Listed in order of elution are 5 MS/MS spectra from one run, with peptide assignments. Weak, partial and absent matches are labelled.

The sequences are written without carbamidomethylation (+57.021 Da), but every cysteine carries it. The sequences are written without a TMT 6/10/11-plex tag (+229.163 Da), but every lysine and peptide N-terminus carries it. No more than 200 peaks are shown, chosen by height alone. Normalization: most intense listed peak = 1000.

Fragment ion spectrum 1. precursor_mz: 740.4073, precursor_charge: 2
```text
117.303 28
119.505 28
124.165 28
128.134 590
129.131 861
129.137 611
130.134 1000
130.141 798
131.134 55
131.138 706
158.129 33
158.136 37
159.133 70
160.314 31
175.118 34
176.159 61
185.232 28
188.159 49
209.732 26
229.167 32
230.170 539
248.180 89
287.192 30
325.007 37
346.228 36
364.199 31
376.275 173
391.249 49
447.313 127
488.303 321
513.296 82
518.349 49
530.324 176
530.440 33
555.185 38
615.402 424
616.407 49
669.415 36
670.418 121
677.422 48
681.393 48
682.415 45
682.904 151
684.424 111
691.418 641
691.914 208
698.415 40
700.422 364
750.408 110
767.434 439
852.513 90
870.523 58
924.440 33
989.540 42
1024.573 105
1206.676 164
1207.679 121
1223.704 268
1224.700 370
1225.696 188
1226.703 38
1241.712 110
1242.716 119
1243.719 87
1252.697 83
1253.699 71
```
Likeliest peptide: GSRPAS[Phospho]PAAK (prob. 99%)
Modified residues: phosphorylation on S6 | Neutral mass: 1478.800 Da
Fragment assignments: 130.134 reporter ion, 129.131 reporter ion, 130.141 reporter ion, 131.138 reporter ion, 691.418 parent-H3PO4²⁺, 129.137 reporter ion, 128.134 reporter ion, 230.170 intact tag, 767.434 b6-H3PO4, 615.402 y4, 691.914 parent-H3PO4²⁺ isotope, 530.324 b3, 376.275 y1, 447.313 y2, 670.418 a5, 684.424 y5-H3PO4, 852.513 y7-H3PO4, 513.296 b3-NH3, 131.134 reporter ion, 616.407 y4 isotope, 518.349 y3, 681.393 b5-NH3, 698.415 b5, 346.228 a2, 287.192 b1

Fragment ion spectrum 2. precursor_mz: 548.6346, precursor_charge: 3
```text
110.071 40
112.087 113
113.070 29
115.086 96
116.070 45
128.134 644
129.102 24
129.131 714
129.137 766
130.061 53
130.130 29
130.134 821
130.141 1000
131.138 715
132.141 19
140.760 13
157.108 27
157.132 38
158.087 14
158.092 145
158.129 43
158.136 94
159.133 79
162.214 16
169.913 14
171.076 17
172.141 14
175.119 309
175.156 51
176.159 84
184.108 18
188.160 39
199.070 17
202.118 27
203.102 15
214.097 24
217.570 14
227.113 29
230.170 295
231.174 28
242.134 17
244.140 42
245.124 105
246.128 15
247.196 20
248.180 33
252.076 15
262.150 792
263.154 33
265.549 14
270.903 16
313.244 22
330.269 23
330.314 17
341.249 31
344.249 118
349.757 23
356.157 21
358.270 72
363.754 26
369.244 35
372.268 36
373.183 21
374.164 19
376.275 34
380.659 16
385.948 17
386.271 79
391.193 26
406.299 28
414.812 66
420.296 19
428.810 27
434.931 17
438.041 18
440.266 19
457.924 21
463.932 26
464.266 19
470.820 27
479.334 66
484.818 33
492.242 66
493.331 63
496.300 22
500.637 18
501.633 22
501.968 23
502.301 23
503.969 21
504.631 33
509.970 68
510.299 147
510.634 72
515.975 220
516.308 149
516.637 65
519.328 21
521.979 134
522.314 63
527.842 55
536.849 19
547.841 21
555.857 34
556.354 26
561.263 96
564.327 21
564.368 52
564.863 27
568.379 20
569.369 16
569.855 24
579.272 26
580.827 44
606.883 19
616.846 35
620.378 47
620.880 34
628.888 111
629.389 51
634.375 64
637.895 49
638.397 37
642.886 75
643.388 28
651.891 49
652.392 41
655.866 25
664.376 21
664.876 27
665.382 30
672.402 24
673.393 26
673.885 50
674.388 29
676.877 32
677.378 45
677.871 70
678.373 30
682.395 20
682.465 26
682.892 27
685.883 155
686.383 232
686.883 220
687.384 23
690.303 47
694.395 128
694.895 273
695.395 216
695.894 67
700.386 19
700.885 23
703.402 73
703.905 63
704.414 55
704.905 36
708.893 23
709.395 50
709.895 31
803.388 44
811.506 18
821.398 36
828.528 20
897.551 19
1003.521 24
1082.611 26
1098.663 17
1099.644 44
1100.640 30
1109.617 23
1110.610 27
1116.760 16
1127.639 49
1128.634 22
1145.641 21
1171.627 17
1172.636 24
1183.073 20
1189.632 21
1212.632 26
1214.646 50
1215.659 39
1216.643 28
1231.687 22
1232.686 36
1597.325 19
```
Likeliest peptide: RKLES[Phospho]TESR (prob. 99%)
Modified residues: phosphorylation on S5 | Neutral mass: 1642.882 Da
Fragment assignments: 130.141 reporter ion, 130.134 reporter ion, 262.150 y2, 129.137 reporter ion, 131.138 reporter ion, 129.131 reporter ion, 128.134 reporter ion, 175.119 y1, 230.170 intact tag, 515.975 parent-H3PO4³⁺, 516.308 parent-H3PO4³⁺ isotope, 158.092 y1-NH3, 112.087 imm R-NH3, 245.124 y2-NH3, 561.263 y5-H3PO4, 386.271 b1, 642.886 b7-H3PO4²⁺, 492.242 y4, 493.331 b4²⁺, 527.842 b5-H3PO4²⁺, 690.303 y6-H3PO4, 580.827 y8-H3PO4²⁺, 803.388 y7-H3PO4, 244.140 y2-H2O, 372.268 b2²⁺, 263.154 y2 isotope, 484.818 b4-NH3²⁺, 130.130 reporter ion, 643.388 b7-H3PO4²⁺ isotope, 231.174 intact tag isotope, 157.108 y1-H2O, 428.810 b3²⁺, 391.193 y3, 363.754 b2-NH3²⁺, 373.183 y3-H2O, 420.296 b3-NH3²⁺, 132.141 reporter ion isotope, 374.164 y3-NH3, 246.128 y2-NH3 isotope

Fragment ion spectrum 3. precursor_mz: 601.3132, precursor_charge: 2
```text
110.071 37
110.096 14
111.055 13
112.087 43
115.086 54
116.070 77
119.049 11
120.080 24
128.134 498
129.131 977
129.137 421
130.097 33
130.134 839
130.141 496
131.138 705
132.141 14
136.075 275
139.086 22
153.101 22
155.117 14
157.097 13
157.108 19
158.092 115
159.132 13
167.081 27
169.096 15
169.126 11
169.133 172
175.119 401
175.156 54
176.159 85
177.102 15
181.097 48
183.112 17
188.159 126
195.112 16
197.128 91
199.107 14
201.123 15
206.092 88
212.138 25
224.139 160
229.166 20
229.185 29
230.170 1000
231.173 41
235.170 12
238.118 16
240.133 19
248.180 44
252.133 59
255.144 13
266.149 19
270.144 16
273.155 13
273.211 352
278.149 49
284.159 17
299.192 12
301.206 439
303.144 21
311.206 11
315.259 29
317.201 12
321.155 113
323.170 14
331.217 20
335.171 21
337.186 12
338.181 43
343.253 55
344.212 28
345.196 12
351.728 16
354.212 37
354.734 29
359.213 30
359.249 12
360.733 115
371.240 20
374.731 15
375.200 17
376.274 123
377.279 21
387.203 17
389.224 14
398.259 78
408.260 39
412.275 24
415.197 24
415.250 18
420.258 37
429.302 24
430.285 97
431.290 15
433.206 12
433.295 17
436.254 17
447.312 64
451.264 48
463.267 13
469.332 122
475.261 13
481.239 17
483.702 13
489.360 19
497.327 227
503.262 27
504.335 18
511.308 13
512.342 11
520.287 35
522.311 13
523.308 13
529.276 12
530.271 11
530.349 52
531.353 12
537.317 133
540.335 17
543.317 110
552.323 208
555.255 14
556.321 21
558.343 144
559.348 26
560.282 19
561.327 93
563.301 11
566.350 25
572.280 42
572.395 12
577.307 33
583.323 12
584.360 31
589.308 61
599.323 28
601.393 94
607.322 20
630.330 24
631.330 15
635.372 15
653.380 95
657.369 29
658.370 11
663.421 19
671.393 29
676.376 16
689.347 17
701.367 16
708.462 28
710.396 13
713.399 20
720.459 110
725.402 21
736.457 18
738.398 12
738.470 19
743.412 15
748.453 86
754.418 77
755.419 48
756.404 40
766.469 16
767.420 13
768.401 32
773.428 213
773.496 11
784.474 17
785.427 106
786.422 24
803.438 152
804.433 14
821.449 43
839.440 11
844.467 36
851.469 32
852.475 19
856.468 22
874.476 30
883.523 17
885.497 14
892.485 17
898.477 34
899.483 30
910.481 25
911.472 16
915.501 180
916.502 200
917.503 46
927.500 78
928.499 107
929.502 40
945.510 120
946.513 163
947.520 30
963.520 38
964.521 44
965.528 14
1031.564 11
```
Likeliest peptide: APVSS[Phospho]LYR (prob. 95%)
Modified residues: phosphorylation on S5 | Neutral mass: 1200.612 Da
Fragment assignments: 230.170 intact tag, 129.131 reporter ion, 130.134 reporter ion, 131.138 reporter ion, 128.134 reporter ion, 130.141 reporter ion, 301.206 b1, 129.137 reporter ion, 175.119 y1, 273.211 a1, 136.075 imm Y, 497.327 b3, 552.323 parent-H3PO4²⁺, 803.438 y7-H3PO4, 469.332 a3, 158.092 y1-NH3, 321.155 y2-NH3, 653.380 b5-H3PO4, 398.259 b2, 451.264 y3, 112.087 imm R-NH3, 338.181 y2, 231.173 intact tag isotope, 520.287 y4-H3PO4, 584.360 b4, 566.350 b4-H2O, 607.322 y5-H3PO4, 266.149 internal PVS-H2O, 157.108 y1-H2O, 284.159 internal PVS, 766.469 b6-H3PO4, 132.141 reporter ion isotope

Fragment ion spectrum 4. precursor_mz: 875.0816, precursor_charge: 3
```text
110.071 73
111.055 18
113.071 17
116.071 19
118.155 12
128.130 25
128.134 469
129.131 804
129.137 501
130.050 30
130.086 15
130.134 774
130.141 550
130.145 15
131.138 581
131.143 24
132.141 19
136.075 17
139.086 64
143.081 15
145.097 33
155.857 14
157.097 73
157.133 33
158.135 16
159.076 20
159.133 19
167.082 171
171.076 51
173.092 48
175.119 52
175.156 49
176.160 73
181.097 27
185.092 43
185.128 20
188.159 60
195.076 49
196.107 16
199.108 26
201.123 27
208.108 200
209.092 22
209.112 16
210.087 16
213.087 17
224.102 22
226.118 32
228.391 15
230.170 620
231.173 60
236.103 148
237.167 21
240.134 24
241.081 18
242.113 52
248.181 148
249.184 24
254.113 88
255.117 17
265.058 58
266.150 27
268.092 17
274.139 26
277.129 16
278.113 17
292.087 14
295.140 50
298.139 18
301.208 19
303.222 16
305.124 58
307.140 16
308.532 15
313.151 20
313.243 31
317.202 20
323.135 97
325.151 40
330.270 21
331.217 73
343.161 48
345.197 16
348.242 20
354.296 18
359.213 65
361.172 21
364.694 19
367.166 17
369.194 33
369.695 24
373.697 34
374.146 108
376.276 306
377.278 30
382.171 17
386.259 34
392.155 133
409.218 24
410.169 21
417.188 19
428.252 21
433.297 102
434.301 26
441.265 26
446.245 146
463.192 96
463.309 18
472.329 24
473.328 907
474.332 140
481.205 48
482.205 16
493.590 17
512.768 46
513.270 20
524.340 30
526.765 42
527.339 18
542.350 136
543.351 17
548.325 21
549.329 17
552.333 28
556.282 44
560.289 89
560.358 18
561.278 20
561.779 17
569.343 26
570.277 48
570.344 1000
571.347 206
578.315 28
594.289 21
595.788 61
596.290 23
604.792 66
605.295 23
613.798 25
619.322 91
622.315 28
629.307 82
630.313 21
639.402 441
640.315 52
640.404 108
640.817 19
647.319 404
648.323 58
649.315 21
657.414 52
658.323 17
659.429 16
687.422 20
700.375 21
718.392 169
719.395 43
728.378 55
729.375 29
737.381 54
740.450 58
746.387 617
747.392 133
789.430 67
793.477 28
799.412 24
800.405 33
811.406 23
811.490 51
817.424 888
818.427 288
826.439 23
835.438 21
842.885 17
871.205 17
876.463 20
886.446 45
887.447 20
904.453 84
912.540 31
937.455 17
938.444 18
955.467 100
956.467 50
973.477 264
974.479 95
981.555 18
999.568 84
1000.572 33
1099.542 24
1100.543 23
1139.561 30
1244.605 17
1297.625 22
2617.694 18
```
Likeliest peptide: TDNSVASSPS[Phospho]SAISTATPS[Phospho]PK (prob. 35%); or TDNSVASSPSS[Phospho]AISTATPS[Phospho]PK (prob. 30%); or TDNSVASS[Phospho]PSSAISTATPS[Phospho]PK (prob. 30%)
The doubt is over which residue is modified.
Neutral mass: 2622.223 Da
Fragment assignments under the best match: 473.328 y2, 817.424 b6, 129.131 reporter ion, 130.134 reporter ion, 230.170 intact tag, 746.387 b5, 131.138 reporter ion, 130.141 reporter ion, 129.137 reporter ion, 128.134 reporter ion, 639.402 y4-H3PO4, 647.319 b4, 376.276 y1, 818.427 b6 isotope, 973.477 b8-H2O, 167.082 internal SP-H2O, 718.392 a5, 446.245 b2, 474.332 y2 isotope, 542.350 y3-H3PO4, 747.392 b5 isotope, 640.404 y4-H3PO4 isotope, 974.479 b8-H2O isotope, 619.322 a4, 560.289 b3, 999.568 y8-H3PO4, 904.453 b7, 629.307 b4-H2O, 157.097 internal SP-CO, 331.217 b1, 789.430 a6, 231.173 intact tag isotope, 740.450 y5-H3PO4, 648.323 b4 isotope, 265.058 internal PS[Phospho], 728.378 b5-H2O, 737.381 y4, 811.490 y6-H3PO4, 173.092 internal TA, 343.161 internal ASSP, 886.446 b7-H2O, 185.092 internal SP, 719.395 a5 isotope, 145.097 internal TA-CO, 1000.572 y8-H3PO4 isotope, 369.194 y4²⁺, 800.405 b6-NH3, 157.133 internal AI-CO, 912.540 y7-H3PO4, 377.278 y1 isotope, 729.375 b5-H2O isotope, 622.315 y3-H2O, 201.123 internal IS, 181.097 internal TP-H2O, 199.108 internal TP, 274.139 internal TAT, 128.130 reporter ion, 131.143 reporter ion, 369.695 y4²⁺ isotope, 799.412 b6-H2O, 811.406 y14-H3PO4²⁺, 361.172 internal STAT, 630.313 b4-H2O isotope, 237.167 y2²⁺, 887.447 b7-H2O isotope, 185.128 internal AI, 876.463 a7, 159.076 internal AS, 132.141 reporter ion isotope, 543.351 y3-H3PO4 isotope, 1244.605 b11-H3PO4, 303.222 a1, 130.145 reporter ion

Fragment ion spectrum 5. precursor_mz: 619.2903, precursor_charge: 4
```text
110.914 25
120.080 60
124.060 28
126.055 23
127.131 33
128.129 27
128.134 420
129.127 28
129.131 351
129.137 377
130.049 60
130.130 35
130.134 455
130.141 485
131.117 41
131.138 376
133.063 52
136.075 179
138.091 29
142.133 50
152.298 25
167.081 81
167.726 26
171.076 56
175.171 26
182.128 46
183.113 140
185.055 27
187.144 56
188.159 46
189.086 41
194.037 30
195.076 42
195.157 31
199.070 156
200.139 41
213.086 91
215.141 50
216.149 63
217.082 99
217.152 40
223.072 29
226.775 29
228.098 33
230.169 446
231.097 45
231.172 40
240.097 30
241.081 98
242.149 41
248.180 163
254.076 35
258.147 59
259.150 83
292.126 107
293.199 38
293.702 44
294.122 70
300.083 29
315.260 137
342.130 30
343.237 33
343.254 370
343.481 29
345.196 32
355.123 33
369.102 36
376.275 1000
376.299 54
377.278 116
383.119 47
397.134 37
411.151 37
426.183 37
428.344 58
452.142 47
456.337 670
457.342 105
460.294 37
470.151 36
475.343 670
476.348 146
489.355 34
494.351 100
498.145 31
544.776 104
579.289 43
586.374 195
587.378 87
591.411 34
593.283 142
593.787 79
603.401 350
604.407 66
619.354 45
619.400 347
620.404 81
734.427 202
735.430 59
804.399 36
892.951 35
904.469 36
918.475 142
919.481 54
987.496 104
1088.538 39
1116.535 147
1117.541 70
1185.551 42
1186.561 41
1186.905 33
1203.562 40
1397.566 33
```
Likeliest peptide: IIYDS[Phospho]DSES[Phospho]EETLQVK (prob. 25%); or IIYDS[Phospho]DS[Phospho]ESEETLQVK (prob. 20%); or IIYDS[Phospho]DSESEET[Phospho]LQVK (prob. 20%); or IIYDSDS[Phospho]ES[Phospho]EETLQVK (prob. 10%)
The doubt is over which residue is modified.
Neutral mass: 2473.132 Da
Fragment assignments under the best match: 376.275 y1, 456.337 b2, 475.343 y2, 130.141 reporter ion, 130.134 reporter ion, 230.169 intact tag, 128.134 reporter ion, 129.137 reporter ion, 131.138 reporter ion, 343.254 b1, 129.131 reporter ion, 603.401 y3, 734.427 b4, 586.374 y3-NH3, 136.075 imm Y, 199.070 internal SE-H2O, 476.348 y2 isotope, 918.475 b6-H3PO4, 315.260 a1, 377.278 y1 isotope, 457.342 b2 isotope, 217.082 internal SE, 213.086 internal ET-H2O, 587.378 y3-NH3 isotope, 604.407 y3 isotope, 735.430 b4 isotope, 428.344 a2, 187.144 internal TL-CO, 919.481 b6-H3PO4 isotope, 215.141 internal TL, 231.097 internal ET, 242.149 internal LQ, 189.086 internal SE-CO, 231.172 intact tag isotope, 130.130 reporter ion, 591.411 a3, 127.131 reporter ion, 129.127 reporter ion, 128.129 reporter ion

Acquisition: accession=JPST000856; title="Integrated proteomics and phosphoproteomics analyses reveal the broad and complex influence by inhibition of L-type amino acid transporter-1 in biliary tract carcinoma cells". Material from Homo sapiens was analysed. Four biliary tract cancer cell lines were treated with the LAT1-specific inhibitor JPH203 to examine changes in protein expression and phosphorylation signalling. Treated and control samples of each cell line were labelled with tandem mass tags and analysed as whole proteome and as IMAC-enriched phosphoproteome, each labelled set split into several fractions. Recorded for this sample: strain: KKU-100; material: biliary tract cancer cells; extract: IMAC phosphopeptide enrichment. enzyme=trypsin. Instrument for these spectra: Q Exactive.